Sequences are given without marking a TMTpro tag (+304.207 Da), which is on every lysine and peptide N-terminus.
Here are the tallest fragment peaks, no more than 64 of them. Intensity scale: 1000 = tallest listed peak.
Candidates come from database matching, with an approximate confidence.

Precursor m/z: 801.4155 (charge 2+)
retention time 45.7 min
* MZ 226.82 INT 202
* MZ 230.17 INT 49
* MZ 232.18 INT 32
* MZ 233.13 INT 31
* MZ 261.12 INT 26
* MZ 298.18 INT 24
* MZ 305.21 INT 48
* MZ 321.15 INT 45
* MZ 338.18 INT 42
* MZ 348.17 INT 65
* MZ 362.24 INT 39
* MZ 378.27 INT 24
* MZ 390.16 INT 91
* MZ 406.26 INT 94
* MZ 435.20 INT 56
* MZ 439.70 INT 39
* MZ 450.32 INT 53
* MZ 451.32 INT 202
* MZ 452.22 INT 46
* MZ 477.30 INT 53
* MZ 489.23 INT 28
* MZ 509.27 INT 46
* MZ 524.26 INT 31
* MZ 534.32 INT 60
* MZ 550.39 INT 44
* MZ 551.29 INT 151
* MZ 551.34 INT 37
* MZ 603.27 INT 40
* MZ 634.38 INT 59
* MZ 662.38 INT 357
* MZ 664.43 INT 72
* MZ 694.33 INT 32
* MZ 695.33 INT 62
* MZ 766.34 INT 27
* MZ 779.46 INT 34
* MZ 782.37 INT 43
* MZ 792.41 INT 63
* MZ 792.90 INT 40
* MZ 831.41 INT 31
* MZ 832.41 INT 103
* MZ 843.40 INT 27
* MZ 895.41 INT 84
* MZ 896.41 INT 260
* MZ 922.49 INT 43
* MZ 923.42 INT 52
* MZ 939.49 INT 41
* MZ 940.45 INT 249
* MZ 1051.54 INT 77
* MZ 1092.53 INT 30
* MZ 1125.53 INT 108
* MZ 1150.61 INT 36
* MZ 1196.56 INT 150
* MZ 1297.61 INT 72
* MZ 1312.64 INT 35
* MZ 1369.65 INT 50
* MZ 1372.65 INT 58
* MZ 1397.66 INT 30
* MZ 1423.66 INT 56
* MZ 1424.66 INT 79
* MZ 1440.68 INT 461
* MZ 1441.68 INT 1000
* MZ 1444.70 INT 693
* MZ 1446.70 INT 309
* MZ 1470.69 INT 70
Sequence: TAGQPYEVNYR (confidence 0.99)
PTMs: only the fixed ones | Molecular formula: C65[13C]7H109N17[15N]2O22 | Monoisotopic mass: 1600.8170 Da | Precursor mass error: -0.4 ppm | Bonds covered: 9 of 10 | From protein: S-formylglutathione hydrolase (esd, Q6MPF6) | Residues: 242-252 | Organism: Bdellovibrio bacteriovorus
Peak annotations: whole tag (305.21), y2-NH3 (321.15), y2 (338.18), a1 (378.27), internal PYE (390.16), b1 (406.26), y3-NH3 (435.20), y3 (452.22), b2 (477.30), internal PYEV (489.23), b3 (534.32), y4 (551.29), internal PYEVN (603.27), a4 (634.38), b4 (662.38), internal PYEVNY (766.34), parent-H2O(2+) (792.41), parent-NH3(2+) (792.90), y6 (843.40), b6 (922.49), y7-NH3 (923.42), y7 (940.45), b7 (1051.54), y9 (1125.53), b8 (1150.61), y10 (1196.56)

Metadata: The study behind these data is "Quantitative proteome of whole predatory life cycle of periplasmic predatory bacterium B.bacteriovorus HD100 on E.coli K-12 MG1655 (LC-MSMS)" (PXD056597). Organism(s): Bdellovibrio bacteriovorus HD100. Sample details: strain: HD100 and K-12 MG1655; material: cell pellet; genotype: wild type; medium: Ca/HEPES buffer. Digestion was done with trypsin. Instrument of acquisition: Orbitrap Fusion Lumos.